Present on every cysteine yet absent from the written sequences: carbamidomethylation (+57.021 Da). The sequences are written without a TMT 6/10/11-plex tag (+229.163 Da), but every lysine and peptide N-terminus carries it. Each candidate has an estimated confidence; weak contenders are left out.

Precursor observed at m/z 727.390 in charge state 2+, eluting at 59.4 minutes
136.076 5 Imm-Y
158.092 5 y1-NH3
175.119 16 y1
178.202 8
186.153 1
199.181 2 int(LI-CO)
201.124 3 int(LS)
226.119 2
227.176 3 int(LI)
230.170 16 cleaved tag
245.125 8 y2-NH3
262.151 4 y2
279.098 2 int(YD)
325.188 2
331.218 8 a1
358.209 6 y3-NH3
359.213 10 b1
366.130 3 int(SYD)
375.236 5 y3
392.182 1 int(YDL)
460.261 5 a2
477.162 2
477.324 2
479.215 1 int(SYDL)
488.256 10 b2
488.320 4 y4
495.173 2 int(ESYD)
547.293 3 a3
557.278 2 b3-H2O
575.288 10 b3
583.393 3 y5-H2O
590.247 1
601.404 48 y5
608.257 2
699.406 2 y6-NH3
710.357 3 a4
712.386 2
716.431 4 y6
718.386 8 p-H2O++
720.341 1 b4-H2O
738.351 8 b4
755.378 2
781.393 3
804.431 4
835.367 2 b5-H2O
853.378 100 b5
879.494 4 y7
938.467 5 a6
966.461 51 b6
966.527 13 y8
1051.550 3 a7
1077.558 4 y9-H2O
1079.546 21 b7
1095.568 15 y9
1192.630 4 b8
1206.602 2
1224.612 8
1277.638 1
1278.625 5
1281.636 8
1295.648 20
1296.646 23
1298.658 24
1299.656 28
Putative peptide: EESYDLILSR
Probability correct: 99%
PTMs: only the fixed ones
Chemical formula: C61[13C]4H105N14[15N]O22
Matched intensity: 74%
Bond coverage: 9 of 9
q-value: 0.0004
Protein's organism: Mus musculus
Residues the ladder does not order: none

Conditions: Organism: Mus musculus. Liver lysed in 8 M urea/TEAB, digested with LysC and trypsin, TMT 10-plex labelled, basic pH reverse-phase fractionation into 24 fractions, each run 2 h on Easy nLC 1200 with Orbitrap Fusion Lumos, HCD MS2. Sample conditions: run type: fraction series; material: liver; genotype: Hlcs floxed; time: 24 h fasted; tmt mix: eGFP-injected control and iCre-injected Hlcs liver knockout; fraction: 20. Digestion of the proteins employed trypsin. The mass spectrometer used was Orbitrap Fusion Lumos, with HCD as the fragmentation method.